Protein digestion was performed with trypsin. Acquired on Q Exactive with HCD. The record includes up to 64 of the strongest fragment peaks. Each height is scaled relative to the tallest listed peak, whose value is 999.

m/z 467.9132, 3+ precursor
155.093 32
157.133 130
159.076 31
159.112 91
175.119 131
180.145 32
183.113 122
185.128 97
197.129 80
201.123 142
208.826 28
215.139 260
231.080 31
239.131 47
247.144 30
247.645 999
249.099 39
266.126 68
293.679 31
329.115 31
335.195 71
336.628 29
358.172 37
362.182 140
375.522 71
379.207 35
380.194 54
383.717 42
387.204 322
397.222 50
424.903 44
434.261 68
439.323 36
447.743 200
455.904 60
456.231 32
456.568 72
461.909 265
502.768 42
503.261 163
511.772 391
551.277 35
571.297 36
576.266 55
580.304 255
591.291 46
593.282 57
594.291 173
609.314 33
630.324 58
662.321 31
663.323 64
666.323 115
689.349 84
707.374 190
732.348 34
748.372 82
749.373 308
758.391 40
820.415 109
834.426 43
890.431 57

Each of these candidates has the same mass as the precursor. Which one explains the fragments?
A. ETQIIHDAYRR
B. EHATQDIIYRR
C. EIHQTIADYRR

Answer: C
b and y ions matched to peaks: 2 for A, 2 for B and 8 for C.

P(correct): 99%
Fragment matches: internal IA-CO at 157.13, y1 at 175.12, internal IA at 185.13, a2 at 215.14, y3-NH3 2+ at 239.13, y3 2+ at 247.65, internal HQ at 266.13, b3-H2O at 362.18, internal IHQ at 379.21, b3 at 380.19, y9 3+ at 387.20, y6 2+ at 397.22, y10 3+ at 424.90, y7 2+ at 447.74, prec-H2O 3+ at 461.91, y8-H2O 2+ at 502.77, y8-NH3 2+ at 503.26, y8 2+ at 511.77, y9-H2O 2+ at 571.30, y9 2+ at 580.30, b5-H2O at 591.29, y4 at 609.31, y5-NH3 at 663.32, b8-H2O at 890.43